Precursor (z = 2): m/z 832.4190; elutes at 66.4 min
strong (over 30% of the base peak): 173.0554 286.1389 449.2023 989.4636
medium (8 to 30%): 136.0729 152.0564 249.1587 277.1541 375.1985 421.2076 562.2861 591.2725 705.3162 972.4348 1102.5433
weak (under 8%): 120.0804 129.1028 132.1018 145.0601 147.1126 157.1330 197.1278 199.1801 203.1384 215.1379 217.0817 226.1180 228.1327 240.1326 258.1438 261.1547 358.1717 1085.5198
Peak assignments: 147.1126 -> y1 | 261.1547 -> y2 | 375.1985 -> y3 | 591.2725 -> y5 | 705.3162 -> y6 | 989.4636 -> y9 | 1102.5433 -> y10 | 173.0554 -> b1 | 286.1389 -> b2 | 449.2023 -> b3 | 562.2861 -> b4 | 129.1028 -> y1-18 | 358.1717 -> y3-17 | 972.4348 -> y9-17 | 1085.5198 -> y10-17 | 145.0601 -> a1 | 258.1438 -> a2 | 421.2076 -> a3 | 217.0817 -> int SE | 228.1327 -> int NL | 249.1587 -> int LY-28 | 277.1541 -> int LY | 136.0729 -> imm. Y
Candidate: [Carbamyl]-ELYLIGNLNSENNK
Reliability: fairly confident
Molecular formula: C71H114N20O26 | Theoretical neutral mass: 1662.8213 Da | Backbone bonds with an ion: 10 of 13 | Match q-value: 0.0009 | From protein: Volume-regulated anion channel subunit LRRC8D (LRRC8D, Q7L1W4) | Position in protein: 564-577 | Species: Homo sapiens | Observed mass: 1662.823 Da | Order not fixed by the main ion series: G6-L8, S10-E11

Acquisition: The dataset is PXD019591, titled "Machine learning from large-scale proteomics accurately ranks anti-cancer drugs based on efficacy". Origin (species): Homo sapiens. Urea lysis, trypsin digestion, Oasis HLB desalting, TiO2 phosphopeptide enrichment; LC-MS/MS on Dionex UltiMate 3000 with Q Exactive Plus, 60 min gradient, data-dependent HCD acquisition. The sample: material: cancer cell line. The proteins had been digested by trypsin. Source instrument: Q Exactive Plus.